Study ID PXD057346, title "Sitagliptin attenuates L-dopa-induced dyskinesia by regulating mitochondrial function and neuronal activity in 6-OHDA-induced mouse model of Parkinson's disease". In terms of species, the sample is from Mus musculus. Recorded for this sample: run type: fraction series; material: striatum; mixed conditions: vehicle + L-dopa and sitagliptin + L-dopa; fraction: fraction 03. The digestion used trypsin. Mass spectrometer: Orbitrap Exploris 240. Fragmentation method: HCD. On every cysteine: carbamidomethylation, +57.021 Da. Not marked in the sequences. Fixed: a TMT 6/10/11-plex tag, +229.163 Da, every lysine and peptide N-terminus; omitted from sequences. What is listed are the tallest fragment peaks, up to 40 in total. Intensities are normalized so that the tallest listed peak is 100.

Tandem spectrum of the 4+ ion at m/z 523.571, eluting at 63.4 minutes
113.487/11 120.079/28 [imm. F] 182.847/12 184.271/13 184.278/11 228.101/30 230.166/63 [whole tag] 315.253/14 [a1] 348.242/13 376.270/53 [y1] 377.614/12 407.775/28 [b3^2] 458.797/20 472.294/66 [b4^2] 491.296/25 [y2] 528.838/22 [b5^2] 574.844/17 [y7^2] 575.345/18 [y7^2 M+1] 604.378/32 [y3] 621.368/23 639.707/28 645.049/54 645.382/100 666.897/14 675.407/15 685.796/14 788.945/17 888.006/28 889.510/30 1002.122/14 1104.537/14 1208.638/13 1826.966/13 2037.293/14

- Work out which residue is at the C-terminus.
  Lysine, symbol K.

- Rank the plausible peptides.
  LKNELFQRLDK (confidence 99%)

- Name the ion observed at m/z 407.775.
  That's b3^2 at m/z 407.775, in other words the first 3 residues (LKN), charge 2+.

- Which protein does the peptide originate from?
  Hydroxyacyl-coenzyme A dehydrogenase, mitochondrial (Hadh, Q61425), residues 126 to 136.

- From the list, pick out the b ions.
  b3, b4 and b5.

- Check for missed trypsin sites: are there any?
  Uncut after K2 and R8; total 2.